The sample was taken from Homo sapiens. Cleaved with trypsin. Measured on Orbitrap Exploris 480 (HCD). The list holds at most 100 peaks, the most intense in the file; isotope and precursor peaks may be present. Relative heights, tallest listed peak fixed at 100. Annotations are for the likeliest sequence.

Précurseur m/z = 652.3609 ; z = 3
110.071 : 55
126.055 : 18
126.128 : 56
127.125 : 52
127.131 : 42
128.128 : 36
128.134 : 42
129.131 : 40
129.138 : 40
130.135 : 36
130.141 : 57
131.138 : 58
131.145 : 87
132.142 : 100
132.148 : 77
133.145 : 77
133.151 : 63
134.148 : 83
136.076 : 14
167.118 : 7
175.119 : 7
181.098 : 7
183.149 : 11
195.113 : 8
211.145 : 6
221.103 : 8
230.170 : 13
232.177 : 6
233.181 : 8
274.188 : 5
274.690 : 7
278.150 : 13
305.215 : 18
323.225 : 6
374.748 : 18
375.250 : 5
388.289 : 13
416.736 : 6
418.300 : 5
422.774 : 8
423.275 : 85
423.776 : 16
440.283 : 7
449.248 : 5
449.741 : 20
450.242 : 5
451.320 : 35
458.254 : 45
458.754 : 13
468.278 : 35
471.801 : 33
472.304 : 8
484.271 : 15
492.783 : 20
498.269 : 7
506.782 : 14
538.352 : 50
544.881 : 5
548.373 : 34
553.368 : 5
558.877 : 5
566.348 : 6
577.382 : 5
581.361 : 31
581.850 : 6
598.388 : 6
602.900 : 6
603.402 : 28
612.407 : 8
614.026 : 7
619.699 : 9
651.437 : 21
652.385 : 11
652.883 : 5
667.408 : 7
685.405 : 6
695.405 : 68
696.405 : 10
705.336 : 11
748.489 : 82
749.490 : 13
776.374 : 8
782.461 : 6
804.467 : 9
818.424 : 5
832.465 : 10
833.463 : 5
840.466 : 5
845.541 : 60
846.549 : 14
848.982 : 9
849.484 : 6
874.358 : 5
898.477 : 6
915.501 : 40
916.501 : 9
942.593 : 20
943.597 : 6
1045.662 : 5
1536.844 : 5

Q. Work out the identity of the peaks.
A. 451.320 y1 | 538.352 y2 | 748.489 y4 | 374.748 y4++ | 845.541 y5 | 423.275 y5++ | 942.593 y6 | 471.801 y6++ | 468.278 b1 | 581.361 b2 | 695.405 b3 | 832.465 b4 | 416.736 b4++ | 581.850 y8-H3PO4++ | 915.501 b5-H3PO4 | 458.254 b5-H3PO4++ | 506.782 b6-H3PO4++ | 440.283 a1 | 553.368 a2 | 667.408 a3 | 804.467 a4 | 619.699 p-H3PO4+++ | 167.118 internal PP-CO | 183.149 internal PL-CO | 195.113 internal PP | 211.145 internal PL | 110.071 imm(H) | 136.076 imm(Y) | 305.215 intact tag | 126.128 tag reporter | 127.125 tag reporter | 127.131 tag reporter | 128.128 tag reporter | 128.134 tag reporter | 129.131 tag reporter | 129.138 tag reporter | 130.135 tag reporter | 130.141 tag reporter | 131.138 tag reporter | 131.145 tag reporter | 132.142 tag reporter | 132.148 tag reporter | 133.145 tag reporter | 133.151 tag reporter | 134.148 tag reporter | 375.250 y4++ iso1 | 423.776 y5++ iso1 | 458.754 b5-H3PO4++ iso1 | 472.304 y6++ iso1 | 696.405 b3 iso1 | 749.490 y4 iso1 | 833.463 b4 iso1 | 846.549 y5 iso1 | 916.501 b5-H3PO4 iso1 | 943.597 y6 iso1

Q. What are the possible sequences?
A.
1) [+304.2071]-YINHT[+79.9663]PPPLSK[+304.2071]: 0.99